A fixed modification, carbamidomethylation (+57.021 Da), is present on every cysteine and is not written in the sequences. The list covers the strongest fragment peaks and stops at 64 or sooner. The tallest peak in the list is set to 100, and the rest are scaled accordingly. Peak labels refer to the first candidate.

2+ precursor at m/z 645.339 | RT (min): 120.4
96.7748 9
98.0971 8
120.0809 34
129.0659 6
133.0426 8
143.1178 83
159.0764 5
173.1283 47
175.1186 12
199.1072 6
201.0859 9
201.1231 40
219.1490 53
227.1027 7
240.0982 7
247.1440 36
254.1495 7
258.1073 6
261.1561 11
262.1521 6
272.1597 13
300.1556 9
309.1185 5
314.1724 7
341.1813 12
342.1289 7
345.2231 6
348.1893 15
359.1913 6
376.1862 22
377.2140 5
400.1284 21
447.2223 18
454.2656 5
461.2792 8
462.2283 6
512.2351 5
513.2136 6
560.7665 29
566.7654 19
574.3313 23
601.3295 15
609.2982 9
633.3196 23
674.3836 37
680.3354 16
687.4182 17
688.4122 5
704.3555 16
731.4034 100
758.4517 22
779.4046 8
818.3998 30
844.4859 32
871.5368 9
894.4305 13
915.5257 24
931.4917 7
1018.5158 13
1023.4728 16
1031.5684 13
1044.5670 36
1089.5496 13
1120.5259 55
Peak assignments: no assignments
Proposed sequence: none found
Measured neutral mass: 1288.663 Da

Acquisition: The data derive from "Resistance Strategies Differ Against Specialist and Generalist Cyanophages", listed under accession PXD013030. Proteins were subjected to digestion with trypsin. Instrument = Q Exactive; fragmentation = HCD.